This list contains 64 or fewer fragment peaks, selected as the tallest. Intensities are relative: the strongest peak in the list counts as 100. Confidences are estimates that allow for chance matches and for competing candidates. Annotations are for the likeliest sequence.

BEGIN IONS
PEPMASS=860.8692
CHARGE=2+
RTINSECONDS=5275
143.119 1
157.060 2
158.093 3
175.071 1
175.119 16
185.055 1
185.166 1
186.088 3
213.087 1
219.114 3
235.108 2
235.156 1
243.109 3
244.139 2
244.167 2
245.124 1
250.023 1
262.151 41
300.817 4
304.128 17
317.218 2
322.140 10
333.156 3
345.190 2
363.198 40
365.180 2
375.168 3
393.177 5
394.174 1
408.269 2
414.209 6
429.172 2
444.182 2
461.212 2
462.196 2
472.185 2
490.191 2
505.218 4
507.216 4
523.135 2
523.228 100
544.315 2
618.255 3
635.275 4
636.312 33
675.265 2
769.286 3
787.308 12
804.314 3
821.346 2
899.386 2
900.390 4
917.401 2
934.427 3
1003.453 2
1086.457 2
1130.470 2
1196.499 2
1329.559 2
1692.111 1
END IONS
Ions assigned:
- y4, 523.228
- y2, 262.151
- y3, 363.198
- y5, 636.312
- b3-H2O, 304.128
- y1, 175.119
- y6, 787.308
- b3, 322.140
- b4, 393.177
- y7, 900.390
- y4-H2O, 505.218
- b6, 635.275
- b5, 507.216
- b8-NH3, 804.314
- internal-FAN, 333.156
- y1-NH3, 158.093
- internal-NQ, 243.109
- b6-NH3, 618.255
- b9, 934.427
- internal-FA, 219.114
- b4-H2O, 375.168
- internal-AN, 186.088
- b8, 821.346
- b5-NH3, 490.191
- y9, 1086.457
- b9-NH3, 917.401
- b2-H2O, 157.060
- y10-H2O, 1196.499
- a4, 365.180
- y2-H2O, 244.139
- y3-H2O, 345.190
- internal-SF, 235.108
- internal-FANQ, 461.212
- internal-NQGE, 429.172
- b2, 175.071
- y2-NH3, 245.124
Top candidate: SSFANQGEIC(+47.98)LC(+57.02)TSR (prob. 90%)
Molecular formula: C67H109N21O28S2
Intensity explained: 88%
Cleavages seen: 12 of 14
Order taken from the database: G7-E8

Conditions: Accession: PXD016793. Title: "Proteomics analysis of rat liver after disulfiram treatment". organism=Rattus norvegicus. Proteolytic enzyme: trypsin. Peptides were fragmented with HCD and the spectra were recorded on Q Exactive.